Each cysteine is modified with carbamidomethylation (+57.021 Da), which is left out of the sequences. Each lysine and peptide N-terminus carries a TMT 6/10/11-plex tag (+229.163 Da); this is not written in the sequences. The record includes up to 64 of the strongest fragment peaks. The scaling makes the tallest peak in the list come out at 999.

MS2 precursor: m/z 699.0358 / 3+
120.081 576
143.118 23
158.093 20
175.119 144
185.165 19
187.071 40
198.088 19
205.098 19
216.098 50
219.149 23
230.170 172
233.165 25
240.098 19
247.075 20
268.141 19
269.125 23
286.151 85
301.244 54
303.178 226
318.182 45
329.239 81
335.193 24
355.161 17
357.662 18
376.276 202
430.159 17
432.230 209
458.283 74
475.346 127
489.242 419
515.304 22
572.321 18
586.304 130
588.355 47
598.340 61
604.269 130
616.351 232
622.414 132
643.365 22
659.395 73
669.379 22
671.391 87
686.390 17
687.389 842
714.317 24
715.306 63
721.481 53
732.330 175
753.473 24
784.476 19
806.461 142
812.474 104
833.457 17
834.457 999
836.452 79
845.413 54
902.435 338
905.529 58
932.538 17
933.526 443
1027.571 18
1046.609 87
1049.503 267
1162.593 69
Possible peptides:
1. VEGTAFVIFGIQDGEQR (99%)
Mods: only the fixed ones | Theoretical neutral mass: 2094.0949 Da | Protein: Complement C3 (C3, P01024) | Species: Homo sapiens | Measured neutral mass: 2094.086 Da | Order not fixed by the main ion series: G14-E15
Peak identities: 834.457 is b6; 687.389 is b5; 120.081 is F immonium; 933.526 is b7; 489.242 is y4; 902.435 is y8; 1049.503 is y9; 616.351 is b4; 303.178 is y2; 732.330 is y6; 230.170 is cleaved tag; 175.119 is y1; 806.461 is a6; 604.269 is y5; 1046.609 is b8; 286.151 is y2-NH3; 329.239 is b1; 458.283 is b2; 659.395 is a5; 1162.593 is y10; 715.306 is y6-NH3; 598.340 is b4-H2O; 905.529 is a7; 845.413 is y7; 301.244 is a1; 588.355 is a4; 318.182 is int(AFV); 187.071 is int(EG); 714.317 is y6-H2O; 515.304 is b3; 669.379 is b5-H2O; 158.093 is y1-NH3; 205.098 is int(FG); 357.662 is y6-H2O 2+; 430.159 is int(QDGE)
Another precursor seems to contribute: SDPGLLTNTMDVFVK [z=3] - 376.276 is y1; 432.230 is b2; 475.346 is y2; 586.304 is b4; 622.414 is y3; 721.481 is y4; 812.474 is b6; 1027.571 is b8

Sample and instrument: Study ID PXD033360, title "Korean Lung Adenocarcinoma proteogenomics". Species of origin: Homo sapiens. Sample conditions: material: lung tissue; clinical group: never-smoker lung adenocarcinoma without EGFR or ALK alteration; extract: tryptic peptides, high-pH reversed-phase fraction, global proteome; fraction: 4. The digest was prepared with trypsin. MS2 spectra: HCD, acquired on Q Exactive.